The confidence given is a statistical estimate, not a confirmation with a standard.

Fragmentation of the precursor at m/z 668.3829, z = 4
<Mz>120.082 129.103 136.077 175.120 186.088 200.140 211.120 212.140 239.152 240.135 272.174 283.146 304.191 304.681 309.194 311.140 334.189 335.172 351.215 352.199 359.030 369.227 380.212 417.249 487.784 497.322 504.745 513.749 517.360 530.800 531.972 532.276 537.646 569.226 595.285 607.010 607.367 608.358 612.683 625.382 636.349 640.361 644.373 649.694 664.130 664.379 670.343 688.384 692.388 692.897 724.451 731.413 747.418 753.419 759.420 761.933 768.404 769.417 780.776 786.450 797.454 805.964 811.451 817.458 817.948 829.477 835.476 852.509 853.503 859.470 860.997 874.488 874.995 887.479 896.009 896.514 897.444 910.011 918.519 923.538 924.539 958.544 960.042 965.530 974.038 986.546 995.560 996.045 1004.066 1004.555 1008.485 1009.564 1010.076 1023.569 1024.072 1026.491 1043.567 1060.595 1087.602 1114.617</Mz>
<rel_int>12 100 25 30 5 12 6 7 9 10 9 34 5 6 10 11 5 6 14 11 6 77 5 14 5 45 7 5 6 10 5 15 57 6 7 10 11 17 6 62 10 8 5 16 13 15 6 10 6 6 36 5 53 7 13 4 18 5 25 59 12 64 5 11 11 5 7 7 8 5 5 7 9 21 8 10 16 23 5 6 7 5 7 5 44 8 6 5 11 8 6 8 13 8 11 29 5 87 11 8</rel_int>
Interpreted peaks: 136.077: immonium Y, 175.120: y1, 186.088: b3, 200.140: AK internal, 272.174: y2, 304.681: y5-NH3++, 351.215: y3-H2O, 352.199: y3-NH3, 369.227: y3, 497.322: y4, 530.800: b11++, 532.276: PSLYA internal, 537.646: y14+++, 607.010: b18+++, 608.358: y5-NH3, 625.382: y5, 644.373: b13++, 649.694: b19+++, 664.130: precursor-NH3++++, 664.379: precursor-NH3++++ 13C, 692.388: y12++, 692.897: b14++, 724.451: y6, 761.933: y13-NH3++, 786.450: y21+++, 797.454: y14-NH3++, 805.964: y14++, 835.476: y7-NH3, 852.509: y7, 874.488: b17++, 874.995: b17++ 13C, 910.011: b18++, 965.530: b19-NH3++, 974.038: b19++, 995.560: y18-NH3++, 1004.066: y18++, 1023.569: b20++, 1024.072: b20++ 13C, 1043.567: b11-NH3, 1060.595: b11, 1087.602: b21++, 1114.617: b12-NH3
Likeliest peptide: GGAKPPRPALDARPSLYAQVQKPPR, very strong, 99%
Modified residues: none; Chemical formula: C119H196N38O32; Theoretical neutral mass: 2669.4878 Da; Source protein: Cadherin-5 (CDH5, P33151); Location: 669-693; Order taken from the database: G1-A3, P5-R7, P8-D11, A12-R13, S15-Y17

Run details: The specimen is from Homo sapiens. Cleaved with trypsin. The data were collected using HCD fragmentation.